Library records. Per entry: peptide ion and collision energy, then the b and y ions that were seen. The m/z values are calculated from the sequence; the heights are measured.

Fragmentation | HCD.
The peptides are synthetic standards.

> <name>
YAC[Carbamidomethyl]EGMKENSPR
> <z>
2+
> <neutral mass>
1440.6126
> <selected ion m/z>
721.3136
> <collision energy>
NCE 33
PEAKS
x = 175.119, y = 6, annotation = y1
x = 235.108, y = 20, annotation = b2
x = 272.172, y = 12, annotation = y2
x = 359.204, y = 10, annotation = y3
x = 365.696, y = 3, annotation = y6^2+
x = 395.138, y = 23, annotation = b3
x = 459.727, y = 7, annotation = y8^2+
x = 473.247, y = 21, annotation = y4
x = 524.181, y = 3, annotation = b4
x = 524.248, y = 4, annotation = y9^2+
x = 581.202, y = 4, annotation = b5
x = 602.289, y = 36, annotation = y5
x = 604.263, y = 100, annotation = y10^2+
x = 639.782, y = 63, annotation = y11^2+
x = 730.384, y = 38, annotation = y6
x = 861.425, y = 17, annotation = y7
x = 918.446, y = 82, annotation = y8
x = 969.380, y = 4, annotation = b8
x = 1047.489, y = 44, annotation = y9
x = 1170.455, y = 3, annotation = b10
x = 1207.519, y = 36, annotation = y10
x = 1278.557, y = 6, annotation = y11
END

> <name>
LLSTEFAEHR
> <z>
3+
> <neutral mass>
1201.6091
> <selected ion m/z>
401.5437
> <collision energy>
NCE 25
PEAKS
x = 175.119, y = 13, annotation = y1
x = 227.175, y = 18, annotation = b2
x = 312.178, y = 15, annotation = y2
x = 330.167, y = 5, annotation = y5^2+
x = 394.688, y = 7, annotation = y6^2+
x = 441.220, y = 11, annotation = y3
x = 445.212, y = 17, annotation = y7^2+
x = 488.728, y = 100, annotation = y8^2+
x = 512.258, y = 24, annotation = y4
x = 545.270, y = 25, annotation = y9^2+
x = 659.326, y = 28, annotation = y5
x = 788.369, y = 22, annotation = y6
x = 889.416, y = 5, annotation = y7
x = 976.448, y = 3, annotation = y8
END

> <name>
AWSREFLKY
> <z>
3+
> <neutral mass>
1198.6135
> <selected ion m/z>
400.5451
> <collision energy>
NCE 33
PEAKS
x = 182.081, y = 100, annotation = y1
x = 258.124, y = 46, annotation = b2
x = 310.176, y = 97, annotation = y2
x = 423.260, y = 6, annotation = y3
x = 471.756, y = 85, annotation = y7^2+
x = 564.795, y = 18, annotation = y8^2+
x = 630.299, y = 10, annotation = b5
x = 777.368, y = 9, annotation = b6
x = 942.504, y = 16, annotation = y7
END

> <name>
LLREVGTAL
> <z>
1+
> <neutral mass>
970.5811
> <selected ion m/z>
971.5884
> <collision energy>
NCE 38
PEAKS
x = 203.139, y = 7, annotation = y2
x = 227.175, y = 27, annotation = b2
x = 383.277, y = 26, annotation = b3
x = 512.319, y = 20, annotation = b4
x = 745.420, y = 10, annotation = y7
x = 840.494, y = 6, annotation = b8
x = 858.504, y = 100, annotation = y8
END

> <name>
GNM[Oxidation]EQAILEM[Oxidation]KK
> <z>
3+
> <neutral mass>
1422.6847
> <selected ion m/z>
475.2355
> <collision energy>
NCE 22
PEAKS
x = 147.113, y = 4, annotation = y1
x = 172.072, y = 20, annotation = b2
x = 211.625, y = 1, annotation = y3^2+
x = 275.208, y = 1, annotation = y2
x = 276.147, y = 2, annotation = y4^2+
x = 319.107, y = 6, annotation = b3
x = 332.689, y = 7, annotation = y5^2+
x = 389.231, y = 5, annotation = y6^2+
x = 422.243, y = 2, annotation = y3
x = 424.749, y = 8, annotation = y7^2+
x = 488.778, y = 18, annotation = y8^2+
x = 551.286, y = 9, annotation = y4
x = 553.300, y = 46, annotation = y9^2+
x = 576.208, y = 3, annotation = b5
x = 626.817, y = 100, annotation = y10^2+
x = 647.245, y = 11, annotation = b6
x = 664.370, y = 22, annotation = y5
x = 683.839, y = 2, annotation = y11^2+
x = 760.329, y = 3, annotation = b7
x = 777.454, y = 4, annotation = y6
x = 848.491, y = 2, annotation = y7
END

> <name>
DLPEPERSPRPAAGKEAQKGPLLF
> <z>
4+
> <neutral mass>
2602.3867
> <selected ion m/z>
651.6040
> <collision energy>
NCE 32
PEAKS
x = 166.086, y = 84, annotation = y1
x = 229.118, y = 14, annotation = b2
x = 279.170, y = 35, annotation = y2
x = 455.214, y = 2, annotation = b4
x = 577.632, y = 9, annotation = b16^3+
x = 589.302, y = 5, annotation = b10^2+
x = 601.311, y = 4, annotation = b17^3+
x = 641.702, y = 5, annotation = y18^3+
x = 643.997, y = 1, annotation = b18^3+
x = 674.424, y = 4, annotation = y6
x = 686.696, y = 10, annotation = b19^3+
x = 705.703, y = 11, annotation = b20^3+
x = 775.749, y = 100, annotation = b22^3+
x = 792.432, y = 31, annotation = y22^3+
x = 801.423, y = 15, annotation = b15^2+
x = 813.443, y = 48, annotation = b23^3+
x = 865.945, y = 4, annotation = b16^2+
x = 873.519, y = 4, annotation = y8
x = 965.492, y = 8, annotation = b18^2+
x = 1002.562, y = 2, annotation = y9
x = 1029.540, y = 6, annotation = b19^2+
END

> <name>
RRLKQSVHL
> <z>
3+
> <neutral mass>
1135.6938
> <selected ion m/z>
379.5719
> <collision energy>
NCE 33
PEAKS
x = 132.102, y = 29, annotation = y1
x = 269.161, y = 52, annotation = y2
x = 385.243, y = 100, annotation = b6^2+
x = 434.777, y = 85, annotation = b7^2+
x = 503.307, y = 75, annotation = b8^2+
END

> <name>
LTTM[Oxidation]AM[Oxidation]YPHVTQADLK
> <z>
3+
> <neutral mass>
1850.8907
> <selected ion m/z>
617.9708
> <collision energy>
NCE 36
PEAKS
x = 147.113, y = 60, annotation = y1
x = 215.139, y = 21, annotation = b2
x = 260.197, y = 100, annotation = y2
x = 375.224, y = 6, annotation = y3
x = 446.261, y = 5, annotation = y4
x = 456.251, y = 5, annotation = y8^2+
x = 504.777, y = 20, annotation = y9^2+
x = 574.320, y = 6, annotation = y5
x = 659.827, y = 5, annotation = y11^2+
x = 675.367, y = 42, annotation = y6
x = 695.345, y = 19, annotation = y12^2+
x = 768.863, y = 3, annotation = y13^2+
x = 774.436, y = 24, annotation = y7
x = 911.495, y = 16, annotation = y8
x = 1008.547, y = 75, annotation = y9
x = 1171.611, y = 5, annotation = y10
END

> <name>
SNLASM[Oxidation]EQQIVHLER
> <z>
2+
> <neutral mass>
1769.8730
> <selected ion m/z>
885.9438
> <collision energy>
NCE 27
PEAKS
x = 175.119, y = 34, annotation = y1
x = 202.082, y = 49, annotation = b2
x = 304.162, y = 40, annotation = y2
x = 315.166, y = 46, annotation = b3
x = 417.246, y = 30, annotation = y3
x = 554.305, y = 100, annotation = y4
x = 653.373, y = 49, annotation = y5
x = 693.346, y = 21, annotation = y11^2+
x = 728.864, y = 25, annotation = y12^2+
x = 749.313, y = 20, annotation = b7
x = 766.457, y = 25, annotation = y6
x = 1022.574, y = 22, annotation = y8
x = 1118.515, y = 22, annotation = b10
x = 1151.617, y = 19, annotation = y9
x = 1354.642, y = 17, annotation = b12
x = 1385.684, y = 33, annotation = y11
END